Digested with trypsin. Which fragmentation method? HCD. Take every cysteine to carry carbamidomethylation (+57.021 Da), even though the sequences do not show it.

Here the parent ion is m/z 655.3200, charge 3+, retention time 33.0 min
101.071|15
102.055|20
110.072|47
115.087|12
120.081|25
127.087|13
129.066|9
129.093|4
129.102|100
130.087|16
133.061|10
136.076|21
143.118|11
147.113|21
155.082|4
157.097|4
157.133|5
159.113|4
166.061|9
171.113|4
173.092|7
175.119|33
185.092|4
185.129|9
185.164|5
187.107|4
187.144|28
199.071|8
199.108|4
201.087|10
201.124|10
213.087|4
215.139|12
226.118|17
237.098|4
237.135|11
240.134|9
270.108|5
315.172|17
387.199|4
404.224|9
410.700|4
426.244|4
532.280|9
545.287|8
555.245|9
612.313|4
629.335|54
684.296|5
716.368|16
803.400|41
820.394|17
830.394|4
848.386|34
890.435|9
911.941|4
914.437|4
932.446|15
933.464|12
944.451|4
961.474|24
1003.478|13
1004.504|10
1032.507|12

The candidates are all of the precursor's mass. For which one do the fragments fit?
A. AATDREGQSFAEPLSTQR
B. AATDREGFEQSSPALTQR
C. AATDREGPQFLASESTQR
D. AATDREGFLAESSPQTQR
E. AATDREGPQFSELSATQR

D, which is AATDREGFLAESSPQTQR.

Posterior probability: 98%
Ion assignments:
ion	m/z
imm(Q)	101.07
imm(E)	102.06
a2+	115.09
imm(F)	120.08
int AT-H2O	155.08
int SP-CO	157.10
int LA-CO	157.13
int AT	173.09
y1+	175.12
int SP	185.09
int LA	185.13
int AE	201.09
b3-H2O+	226.12
y5++	315.17
y3-NH3+	387.20
y3+	404.22
y4+	532.28
y5-NH3+	612.31
y5+	629.34
b7-NH3+	684.30
y6+	716.37
y7+	803.40
a8+	820.39
b8+	848.39
y8-H2O+	914.44
y8+	932.45
b9-NH3+	944.45
b9+	961.47
y9+	1003.48
b10+	1032.51